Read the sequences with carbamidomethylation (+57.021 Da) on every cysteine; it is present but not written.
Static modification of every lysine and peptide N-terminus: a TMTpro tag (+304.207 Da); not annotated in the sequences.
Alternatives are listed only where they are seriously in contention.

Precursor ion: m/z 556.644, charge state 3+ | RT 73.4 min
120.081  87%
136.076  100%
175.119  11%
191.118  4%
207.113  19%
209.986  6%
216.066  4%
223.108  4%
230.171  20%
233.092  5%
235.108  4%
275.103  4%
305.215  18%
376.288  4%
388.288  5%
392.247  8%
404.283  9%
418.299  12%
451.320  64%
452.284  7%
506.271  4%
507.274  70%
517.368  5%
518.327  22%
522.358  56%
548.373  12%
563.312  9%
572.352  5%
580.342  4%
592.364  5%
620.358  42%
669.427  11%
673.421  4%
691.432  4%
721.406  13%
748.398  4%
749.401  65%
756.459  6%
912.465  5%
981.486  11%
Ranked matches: {"SDLEYSFAK": "confident"}
Chemical formula: C64[13C]14H120N12[15N]4O23; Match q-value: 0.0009; Precursor neutral mass: 1666.910 Da
Fragment annotation: 120.081 imm F; 136.076 imm Y; 207.113 internal SF-CO; 235.108 internal SF; 305.215 cleaved tag; 392.247 b_1; 451.320 y_1; 507.274 b_2; 522.358 y_2; 592.364 a_3; 620.358 b_3; 669.427 y_3; 721.406 a_4; 749.401 b_4; 756.459 y_4; 912.465 b_5; 981.486 b_6-H2O

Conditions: The origin of the sample is Rattus norvegicus. Conditions of this sample: strain: Wistar (RjHan:WI), male; material: liver; fraction: 1. Proteolytic enzyme: trypsin. MS/MS on Q Exactive HF, fragmentation by HCD.